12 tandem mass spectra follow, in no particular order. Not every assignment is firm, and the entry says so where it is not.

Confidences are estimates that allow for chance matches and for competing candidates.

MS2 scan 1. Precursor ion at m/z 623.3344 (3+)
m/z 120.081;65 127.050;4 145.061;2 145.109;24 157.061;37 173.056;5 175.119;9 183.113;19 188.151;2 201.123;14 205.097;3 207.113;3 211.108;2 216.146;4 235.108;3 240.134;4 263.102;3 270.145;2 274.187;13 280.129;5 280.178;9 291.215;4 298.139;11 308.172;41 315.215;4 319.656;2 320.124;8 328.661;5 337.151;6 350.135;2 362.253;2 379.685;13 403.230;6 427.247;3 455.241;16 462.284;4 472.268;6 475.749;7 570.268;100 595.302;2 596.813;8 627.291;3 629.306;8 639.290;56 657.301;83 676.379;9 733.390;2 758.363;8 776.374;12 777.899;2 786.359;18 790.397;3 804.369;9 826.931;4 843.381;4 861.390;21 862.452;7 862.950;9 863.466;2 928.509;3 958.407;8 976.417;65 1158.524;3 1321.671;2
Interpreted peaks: 175.12 -> y1 +R, 274.19 -> y2 +V, 403.23 -> y3 +E, 928.51 -> y8, 596.81 -> y10^2 +LE[+21.9819], 826.93 -> y14^2, 216.15 -> b1 +[+144.1021]-A, 315.22 -> b2 +V, 462.28 -> b3 +F, 676.38 -> b5 +VD, 188.15 -> a1, 120.08 -> Imm-F, 145.11 -> intact tag
Putative peptide: [+144.1021]-AVFVDLEPTVIDEVR with a sodium ion in place of a proton (+21.982 Da) (unlocalised)
Estimated confidence: low
Measured neutral mass: 1866.981 Da

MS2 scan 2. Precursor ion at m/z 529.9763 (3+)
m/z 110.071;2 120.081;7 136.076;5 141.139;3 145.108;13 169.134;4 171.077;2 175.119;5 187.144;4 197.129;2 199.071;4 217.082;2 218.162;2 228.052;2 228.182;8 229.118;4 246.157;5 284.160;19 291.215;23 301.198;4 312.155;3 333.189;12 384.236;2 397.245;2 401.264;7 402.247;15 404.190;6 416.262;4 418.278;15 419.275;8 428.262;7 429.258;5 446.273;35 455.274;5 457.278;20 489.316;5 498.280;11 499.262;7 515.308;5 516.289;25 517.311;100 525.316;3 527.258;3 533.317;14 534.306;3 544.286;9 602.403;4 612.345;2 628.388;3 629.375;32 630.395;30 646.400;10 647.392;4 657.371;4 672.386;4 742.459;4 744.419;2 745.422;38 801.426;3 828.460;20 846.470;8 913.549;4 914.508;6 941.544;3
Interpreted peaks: none made
Putative peptide: not identified
Measured neutral mass: 1586.907 Da

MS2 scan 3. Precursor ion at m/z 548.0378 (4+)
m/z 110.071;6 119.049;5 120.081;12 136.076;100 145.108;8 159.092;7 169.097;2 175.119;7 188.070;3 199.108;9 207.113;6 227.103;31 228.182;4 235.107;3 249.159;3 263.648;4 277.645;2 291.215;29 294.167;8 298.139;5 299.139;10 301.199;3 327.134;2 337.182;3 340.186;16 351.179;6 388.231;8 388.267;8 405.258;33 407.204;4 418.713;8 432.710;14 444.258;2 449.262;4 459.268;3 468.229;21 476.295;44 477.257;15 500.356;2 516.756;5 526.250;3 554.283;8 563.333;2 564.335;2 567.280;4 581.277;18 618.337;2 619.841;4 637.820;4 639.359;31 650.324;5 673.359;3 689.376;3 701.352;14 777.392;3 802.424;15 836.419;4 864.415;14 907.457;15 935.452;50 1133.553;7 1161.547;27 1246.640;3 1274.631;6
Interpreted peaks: 291.22 -> y1 +K[+144.1021], 405.26 -> y2 +N, 476.30 -> y3 +A, 639.36 -> y4 +Y, 802.42 -> y5 +Y, 294.17 -> b2 +RH, 554.28 -> b4 +PY, 277.65 -> b4^2, 701.35 -> b5 +F, 351.18 -> b5^2, 864.42 -> b6 +Y, 432.71 -> b6^2, 935.45 -> b7 +A, 468.23 -> b7^2, 516.76 -> b8^2 +P, 1161.55 -> b9 +E, 581.28 -> b9^2, 1274.63 -> b10 +L, 637.82 -> b10^2, 388.23 -> y2-17, 459.27 -> y3-17, 673.36 -> a5, 836.42 -> a6, 907.46 -> a7, 1133.55 -> a9, 1246.64 -> a10, 169.10 -> internal-AP, 199.11 -> internal-PE-28, 207.11 -> internal-YA-28, 227.10 -> internal-PE, 235.11 -> internal-YA, 298.14 -> internal-APE, 299.14 -> internal-YY-28, 327.13 -> internal-YY, 340.19 -> internal-PEL, 110.07 -> Imm-H, 120.08 -> Imm-F, 136.08 -> Imm-Y, 145.11 -> intact tag
Putative peptide: RHPYFYAPELLYYANK[+144.1021]
Estimated confidence: high
PTMs: an iTRAQ 4-plex tag on K16
Elemental formula: C104[13C]3H149N24[15N]O25
Monoisotopic mass: 2188.1227 Da
Bond coverage: 13 of 15
Measured neutral mass: 2188.122 Da

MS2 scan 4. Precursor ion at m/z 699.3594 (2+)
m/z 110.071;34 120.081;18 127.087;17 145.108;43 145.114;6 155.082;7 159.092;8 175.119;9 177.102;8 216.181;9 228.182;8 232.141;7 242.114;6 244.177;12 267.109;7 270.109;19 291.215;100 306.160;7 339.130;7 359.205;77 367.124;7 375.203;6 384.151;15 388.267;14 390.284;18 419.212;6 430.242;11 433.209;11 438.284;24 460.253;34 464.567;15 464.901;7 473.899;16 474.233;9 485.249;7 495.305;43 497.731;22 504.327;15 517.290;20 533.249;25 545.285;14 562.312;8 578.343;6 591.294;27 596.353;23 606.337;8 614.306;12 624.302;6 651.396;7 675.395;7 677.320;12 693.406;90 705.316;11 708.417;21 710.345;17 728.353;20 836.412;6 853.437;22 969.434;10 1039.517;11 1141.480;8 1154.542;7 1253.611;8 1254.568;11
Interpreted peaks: 291.22 -> y1 +K[+144.1021], 438.28 -> y2 +F, 495.31 -> y3 +G, 596.35 -> y4 +T, 693.41 -> y5 +P, 853.44 -> y6 +C[+57.0215], 1039.52 -> y7 +W, 1154.54 -> y8 +D, 244.18 -> b1 +[+144.1021]-V, 359.21 -> b2 +D, 545.29 -> b3 +W, 705.32 -> b4 +C[+57.0215], 578.34 -> y4-18, 675.40 -> y5-18, 836.41 -> y6-17, 216.18 -> a1, 517.29 -> a3, 677.32 -> a4, 120.08 -> Imm-F, 159.09 -> Imm-W, 145.11 -> intact tag
Putative peptide: [+144.1021]-VDWC[+57.0215]PTGFK[+144.1021]
Estimated confidence: high
PTMs: an iTRAQ 4-plex tag on the N-terminus, carbamidomethylation on C4 and an iTRAQ 4-plex tag on K9
Elemental formula: C59[13C]6H96N14[15N]2O16S
Monoisotopic mass: 1396.7053 Da
Bond coverage: 8 of 8
Measured neutral mass: 1396.704 Da

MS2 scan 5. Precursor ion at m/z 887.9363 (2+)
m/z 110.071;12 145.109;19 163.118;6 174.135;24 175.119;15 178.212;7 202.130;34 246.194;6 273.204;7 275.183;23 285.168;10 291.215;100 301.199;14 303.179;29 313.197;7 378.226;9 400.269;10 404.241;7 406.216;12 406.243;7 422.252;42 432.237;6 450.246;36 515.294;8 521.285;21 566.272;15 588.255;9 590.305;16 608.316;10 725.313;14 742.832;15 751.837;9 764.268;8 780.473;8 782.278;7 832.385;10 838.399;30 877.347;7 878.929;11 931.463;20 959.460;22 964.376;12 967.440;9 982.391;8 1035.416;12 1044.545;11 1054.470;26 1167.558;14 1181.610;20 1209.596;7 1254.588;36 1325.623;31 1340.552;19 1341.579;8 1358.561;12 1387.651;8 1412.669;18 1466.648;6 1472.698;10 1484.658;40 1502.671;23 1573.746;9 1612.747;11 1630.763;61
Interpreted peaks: 291.22 -> y1 +K[+144.1021], 406.24 -> y2 +D, 566.27 -> y3 +C[+57.0215], 967.44 -> y6 +E[+21.9819]LH, 1054.47 -> y7 +S, 1167.56 -> y8 +L, 1254.59 -> y9 +S, 1325.62 -> y10 +A, 1472.70 -> y11 +F, 1573.75 -> y12 +T, 202.13 -> b1 +[+144.1021]-G, 303.18 -> b2 +T, 450.25 -> b3 +F, 521.29 -> b4 +A, 608.32 -> b5 +S, 959.46 -> b8 +LSE[+21.9819], 1209.60 -> b10 +LH, 1484.66 -> b12 +C[+57.0215]D, 742.83 -> b12^2, 273.20 -> y1-18, 285.17 -> b2-18, 432.24 -> b3-18, 590.31 -> b5-18, 1466.65 -> b12-18, 174.14 -> a1, 275.18 -> a2, 422.25 -> a3, 931.46 -> a8, 1181.61 -> a10, 878.93 -> parent-18^2, 110.07 -> Imm-H, 145.11 -> intact tag
Putative peptide: [+144.1021]-GTFASLSELHC[+57.0215]DK[+144.1021] and a sodium ion in place of a proton (+21.982 Da), position not fixed by the fragments
Estimated confidence: fairly high
Measured neutral mass: 1773.858 Da

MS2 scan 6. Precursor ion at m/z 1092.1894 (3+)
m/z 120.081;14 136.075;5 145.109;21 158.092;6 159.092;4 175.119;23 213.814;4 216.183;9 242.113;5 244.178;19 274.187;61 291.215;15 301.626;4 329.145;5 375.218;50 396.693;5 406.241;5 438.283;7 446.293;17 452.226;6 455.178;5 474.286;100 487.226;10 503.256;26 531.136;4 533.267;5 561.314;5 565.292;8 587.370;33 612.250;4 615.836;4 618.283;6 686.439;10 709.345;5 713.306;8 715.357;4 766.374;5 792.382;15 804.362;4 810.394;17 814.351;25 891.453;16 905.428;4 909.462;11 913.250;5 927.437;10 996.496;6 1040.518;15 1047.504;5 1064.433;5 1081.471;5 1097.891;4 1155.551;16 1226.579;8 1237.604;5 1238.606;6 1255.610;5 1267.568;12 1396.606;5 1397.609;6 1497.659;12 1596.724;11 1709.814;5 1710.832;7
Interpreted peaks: 175.12 -> y1 +R, 452.23 -> y4 +YGG, 612.25 -> y5 +C[+57.0215], 713.31 -> y6 +T, 814.35 -> y7 +T, 927.44 -> y8 +I, 1040.52 -> y9 +L, 1155.55 -> y10 +D, 1226.58 -> y11 +A, 565.29 -> b3 +[+144.1021]-LFC[+57.0215], 709.35 -> b5 +SG, 810.39 -> b6 +T, 909.46 -> b7 +V, 996.50 -> b8 +S, 1255.61 -> b11 +SAT, 158.09 -> y1-17, 792.38 -> b6-18, 891.45 -> b7-18, 1237.60 -> b11-18, 120.08 -> Imm-F, 136.08 -> Imm-Y, 145.11 -> intact tag, 1238.61 -> b11-18 isotope
Putative peptide: [+144.1021]-LFC[+57.0215]SGTVSSATFLESC[+57.0215]GVADLITTC[+57.0215]YGGR isolated at M+1
Estimated confidence: high
PTMs: an iTRAQ 4-plex tag on the N-terminus, carbamidomethylation on C3, carbamidomethylation on C16 and carbamidomethylation on C25
Elemental formula: C137[13C]3H221N36[15N]O47S3
Monoisotopic mass: 3272.5274 Da
Bond coverage: 15 of 28
Measured neutral mass: 3273.546 Da (M+1 peak)

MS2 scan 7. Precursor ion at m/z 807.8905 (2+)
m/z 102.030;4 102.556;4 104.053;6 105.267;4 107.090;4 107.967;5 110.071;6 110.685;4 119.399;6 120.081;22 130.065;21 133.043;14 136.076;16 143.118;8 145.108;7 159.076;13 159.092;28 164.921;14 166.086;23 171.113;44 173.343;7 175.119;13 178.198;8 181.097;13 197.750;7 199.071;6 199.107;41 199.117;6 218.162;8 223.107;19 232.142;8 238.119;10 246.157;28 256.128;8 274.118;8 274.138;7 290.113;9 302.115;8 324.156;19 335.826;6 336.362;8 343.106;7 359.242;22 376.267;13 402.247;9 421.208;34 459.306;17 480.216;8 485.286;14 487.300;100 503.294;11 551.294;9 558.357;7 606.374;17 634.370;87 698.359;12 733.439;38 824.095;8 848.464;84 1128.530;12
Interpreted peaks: 166.09 -> y1 +F, 223.11 -> y2 +G, 324.16 -> y3 +T, 421.21 -> y4 +P, 246.16 -> b1 +[+144.1021]-T, 359.24 -> b2 +I, 487.30 -> b3 +Q, 634.37 -> b4 +F, 733.44 -> b5 +V, 848.46 -> b6 +D, 218.16 -> a1, 459.31 -> a3, 606.37 -> a4, 159.08 -> internal-TG, 171.11 -> internal-PT-28, 181.10 -> internal-PT-18, 199.11 -> internal-PT, 238.12 -> internal-PTG-18, 256.13 -> internal-PTG, 274.12 -> internal-DW-28, 302.12 -> internal-DW, 120.08 -> Imm-F, 133.04 -> Imm-C(cam), 159.09 -> Imm-W, 145.11 -> intact tag
Putative peptide: [+144.1021]-TIQFVDWC[+57.0215]PTGF
Estimated confidence: high
PTMs: an iTRAQ 4-plex tag on the N-terminus and carbamidomethylation on C8
Elemental formula: C73[13C]3H107N16[15N]O20S
Monoisotopic mass: 1613.7670 Da
Bond coverage: 10 of 11
Measured neutral mass: 1613.766 Da

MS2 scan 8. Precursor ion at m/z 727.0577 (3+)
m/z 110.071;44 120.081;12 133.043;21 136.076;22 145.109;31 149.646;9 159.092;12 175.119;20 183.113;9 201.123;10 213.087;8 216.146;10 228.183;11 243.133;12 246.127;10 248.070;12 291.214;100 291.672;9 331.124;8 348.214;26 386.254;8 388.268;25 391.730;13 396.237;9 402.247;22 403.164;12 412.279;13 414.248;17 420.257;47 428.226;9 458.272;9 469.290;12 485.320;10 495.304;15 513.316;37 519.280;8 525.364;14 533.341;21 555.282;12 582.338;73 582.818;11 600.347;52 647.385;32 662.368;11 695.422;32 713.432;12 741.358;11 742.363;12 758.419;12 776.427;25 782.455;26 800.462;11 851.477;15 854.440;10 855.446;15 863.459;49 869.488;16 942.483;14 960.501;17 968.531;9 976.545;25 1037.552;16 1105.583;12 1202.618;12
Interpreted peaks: 291.21 -> y1 +K[+144.1021], 420.26 -> y2 +E, 533.34 -> y3 +L, 647.39 -> y4 +N, 776.43 -> y5 +E, 863.46 -> y6 +S, 976.55 -> y7 +L, 1105.58 -> y8 +E, 216.15 -> b1 +[+144.1021]-A, 414.25 -> b3 +PT, 513.32 -> b4 +V, 600.35 -> b5 +S, 713.43 -> b6 +I, 800.46 -> b7 +S, 960.50 -> b8 +C[+57.0215], 1202.62 -> b10 +LE, 402.25 -> y2-18, 758.42 -> y5-18, 396.24 -> b3-18, 495.30 -> b4-18, 582.34 -> b5-18, 695.42 -> b6-18, 782.46 -> b7-18, 942.48 -> b8-18, 386.25 -> a3, 485.32 -> a4, 183.11 -> internal-TV-18, 201.12 -> internal-TV, 243.13 -> internal-LE, 248.07 -> internal-SC[+57.0215], 331.12 -> internal-SEN, 403.16 -> internal-C[+57.0215]LE, 133.04 -> Imm-C(cam), 145.11 -> intact tag
Putative peptide: [+144.1021]-APTVSISC[+57.0215]LELSENLEK[+144.1021] isolated at M+1
Estimated confidence: high
PTMs: an iTRAQ 4-plex tag on the N-terminus, carbamidomethylation on C8 and an iTRAQ 4-plex tag on K17
Elemental formula: C88[13C]6H160N22[15N]2O32S
Monoisotopic mass: 2177.1493 Da
Bond coverage: 15 of 16
Measured neutral mass: 2178.151 Da (M+1 peak)

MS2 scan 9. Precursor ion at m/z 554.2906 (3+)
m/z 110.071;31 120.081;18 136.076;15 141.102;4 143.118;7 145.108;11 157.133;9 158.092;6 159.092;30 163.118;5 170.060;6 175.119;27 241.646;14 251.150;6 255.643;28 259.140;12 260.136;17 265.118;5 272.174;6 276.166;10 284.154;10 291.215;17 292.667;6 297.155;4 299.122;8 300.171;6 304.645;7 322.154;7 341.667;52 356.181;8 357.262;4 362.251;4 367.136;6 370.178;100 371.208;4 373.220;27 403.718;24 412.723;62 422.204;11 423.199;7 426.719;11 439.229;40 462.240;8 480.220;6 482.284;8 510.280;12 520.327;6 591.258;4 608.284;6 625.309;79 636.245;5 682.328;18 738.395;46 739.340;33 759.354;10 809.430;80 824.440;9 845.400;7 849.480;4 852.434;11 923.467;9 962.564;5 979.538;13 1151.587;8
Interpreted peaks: 175.12 -> y1 +R, 276.17 -> y2 +T, 439.23 -> y3 +Y, 625.31 -> y4 +W, 738.40 -> y5 +L, 809.43 -> y6 +A, 979.54 -> y8 +GI, 1151.59 -> y10 +GD, 260.14 -> b1 +[+144.1021]-N[+0.9840], 373.22 -> b2 +L, 510.28 -> b3 +H, 255.64 -> b3^2, 284.15 -> b4^2 +G, 682.33 -> b5 +D, 341.67 -> b5^2, 370.18 -> b6^2 +G, 852.43 -> b7 +I, 426.72 -> b7^2, 923.47 -> b8 +A, 462.24 -> b8^2, 158.09 -> y1-17, 259.14 -> y2-17, 422.20 -> y3-17, 608.28 -> y4-17, 304.65 -> y4-17^2, 482.28 -> a3, 824.44 -> a7, 251.15 -> internal-LH, 265.12 -> internal-YT, 272.17 -> internal-LW-28, 300.17 -> internal-LW, 367.14 -> internal-HGDG, 371.21 -> internal-ALW, 423.20 -> internal-LHGD, 110.07 -> Imm-H, 136.08 -> Imm-Y, 159.09 -> Imm-W, 145.11 -> intact tag
Putative peptide: [+144.1021]-N[+0.9840]LHGDGIALWYTR
Estimated confidence: high
PTMs: an iTRAQ 4-plex tag on the N-terminus and deamidation on N1
Elemental formula: C73[13C]3H113N20[15N]O21
Monoisotopic mass: 1659.8491 Da
Bond coverage: 12 of 12
Measured neutral mass: 1659.850 Da

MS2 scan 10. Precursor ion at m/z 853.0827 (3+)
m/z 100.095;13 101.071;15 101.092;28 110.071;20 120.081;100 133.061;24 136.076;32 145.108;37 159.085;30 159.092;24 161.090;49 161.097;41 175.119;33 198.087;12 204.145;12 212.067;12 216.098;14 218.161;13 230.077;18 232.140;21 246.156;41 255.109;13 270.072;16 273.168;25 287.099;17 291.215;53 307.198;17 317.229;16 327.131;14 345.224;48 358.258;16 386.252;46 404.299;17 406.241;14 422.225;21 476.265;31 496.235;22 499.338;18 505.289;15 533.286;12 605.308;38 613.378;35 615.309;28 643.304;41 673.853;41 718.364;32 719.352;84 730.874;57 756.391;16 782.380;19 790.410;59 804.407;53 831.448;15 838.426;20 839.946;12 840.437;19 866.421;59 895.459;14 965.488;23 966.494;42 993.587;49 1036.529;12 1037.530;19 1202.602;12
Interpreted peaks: 133.06 -> y1 +N, 232.14 -> b1 +[+144.1021]-S, 533.29 -> b4 +GPF, 718.36 -> b6 +GQ, 831.45 -> b7 +I, 673.85 -> b11^2, 730.87 -> b12^2 +N, 804.41 -> b13^2 +F, 230.08 -> y2-17, 287.10 -> y3-17, 204.15 -> a1, 505.29 -> a4, 198.09 -> internal-SGA-18, 216.10 -> internal-SGA, 327.13 -> internal-PDN, 101.07 -> Imm-Q, 120.08 -> Imm-F, 145.11 -> intact tag
Putative peptide: [+144.1021]-SGPFGQIFRPDNFVFGQSGAGNN
Estimated confidence: fairly high
PTMs: an iTRAQ 4-plex tag on the N-terminus
Elemental formula: C112[13C]3H165N32[15N]O34
Monoisotopic mass: 2556.2268 Da
Bond coverage: 8 of 22
Measured neutral mass: 2556.226 Da

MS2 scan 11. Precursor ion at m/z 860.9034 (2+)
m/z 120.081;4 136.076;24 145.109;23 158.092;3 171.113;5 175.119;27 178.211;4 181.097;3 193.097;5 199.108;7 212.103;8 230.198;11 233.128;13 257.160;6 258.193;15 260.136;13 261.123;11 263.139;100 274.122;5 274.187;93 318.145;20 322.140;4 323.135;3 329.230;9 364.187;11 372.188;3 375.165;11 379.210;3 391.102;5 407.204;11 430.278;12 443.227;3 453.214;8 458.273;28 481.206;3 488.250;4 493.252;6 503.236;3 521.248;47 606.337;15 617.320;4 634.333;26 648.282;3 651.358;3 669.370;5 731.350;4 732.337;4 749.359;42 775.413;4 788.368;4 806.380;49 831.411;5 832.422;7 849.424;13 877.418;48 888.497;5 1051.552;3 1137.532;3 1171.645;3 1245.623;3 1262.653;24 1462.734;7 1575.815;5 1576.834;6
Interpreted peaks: 263.14 -> y2 +PF, 364.19 -> y3 +T, 260.14 -> b1 +[+144.1021]-D, 407.20 -> b2 +F, 521.25 -> b3 +N, 634.33 -> b4 +L, 749.36 -> b5 +D, 806.38 -> b6 +G, 877.42 -> b7 +A, 1137.53 -> b9 +PY, 503.24 -> b3-18, 731.35 -> b5-18, 732.34 -> b5-17, 788.37 -> b6-18, 379.21 -> a2, 493.25 -> a3, 606.34 -> a4, 849.42 -> a7, 171.11 -> internal-TP-28, 181.10 -> internal-TP-18, 199.11 -> internal-TP, 233.13 -> internal-PY-28, 261.12 -> internal-PY, 318.15 -> internal-PYG, 322.14 -> internal-GYT, 481.21 -> internal-PYGY, 120.08 -> Imm-F, 136.08 -> Imm-Y, 145.11 -> intact tag
Putative peptide: [+144.1021]-DFNLDGAPYGYTPF
Estimated confidence: high
PTMs: an iTRAQ 4-plex tag on the N-terminus
Elemental formula: C79[13C]3H109N16[15N]O24
Monoisotopic mass: 1719.7902 Da
Bond coverage: 10 of 13
Measured neutral mass: 1719.792 Da

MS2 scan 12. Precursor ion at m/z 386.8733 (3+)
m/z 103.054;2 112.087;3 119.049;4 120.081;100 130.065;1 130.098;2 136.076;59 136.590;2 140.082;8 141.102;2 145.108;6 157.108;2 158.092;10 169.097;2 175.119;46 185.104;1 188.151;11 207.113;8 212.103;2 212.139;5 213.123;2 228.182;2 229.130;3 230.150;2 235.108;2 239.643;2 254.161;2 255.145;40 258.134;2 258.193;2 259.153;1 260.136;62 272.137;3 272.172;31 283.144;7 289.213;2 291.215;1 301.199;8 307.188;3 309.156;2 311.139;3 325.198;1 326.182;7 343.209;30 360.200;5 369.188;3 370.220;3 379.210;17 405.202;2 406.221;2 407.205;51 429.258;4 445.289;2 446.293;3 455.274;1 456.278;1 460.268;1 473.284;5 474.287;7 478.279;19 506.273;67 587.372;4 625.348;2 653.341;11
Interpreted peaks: 175.12 -> y1 +R, 272.17 -> y2 +P, 136.59 -> y2^2, 343.21 -> y3 +A, 260.14 -> b1 +[+144.1021]-D, 407.21 -> b2 +F, 506.27 -> b3 +V, 653.34 -> b4 +F, 157.11 -> y1-18, 158.09 -> y1-17, 254.16 -> y2-18, 255.15 -> y2-17, 325.20 -> y3-18, 326.18 -> y3-17, 379.21 -> a2, 478.28 -> a3, 625.35 -> a4, 141.10 -> internal-AP-28, 169.10 -> internal-AP, 207.11 -> internal-YA-28, 235.11 -> internal-YA, 283.14 -> internal-FY-28, 311.14 -> internal-FY, 112.09 -> Imm-R-17, 120.08 -> Imm-F, 136.08 -> Imm-Y, 145.11 -> intact tag
Putative peptide: [+144.1021]-DFVFYAPR
Estimated confidence: high
PTMs: an iTRAQ 4-plex tag on the N-terminus
Elemental formula: C54[13C]3H79N12[15N]O13
Monoisotopic mass: 1157.5991 Da
Bond coverage: 7 of 7
Measured neutral mass: 1157.598 Da

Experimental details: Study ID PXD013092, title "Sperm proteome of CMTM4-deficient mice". The sample under study is from Mus musculus. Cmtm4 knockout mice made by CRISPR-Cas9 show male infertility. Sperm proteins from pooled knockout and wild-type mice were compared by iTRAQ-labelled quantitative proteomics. The sample: material: sperm; itraq mix: Cmtm4 knockout and wild type. The protease here was trypsin. Mass spectrometer: Q Exactive.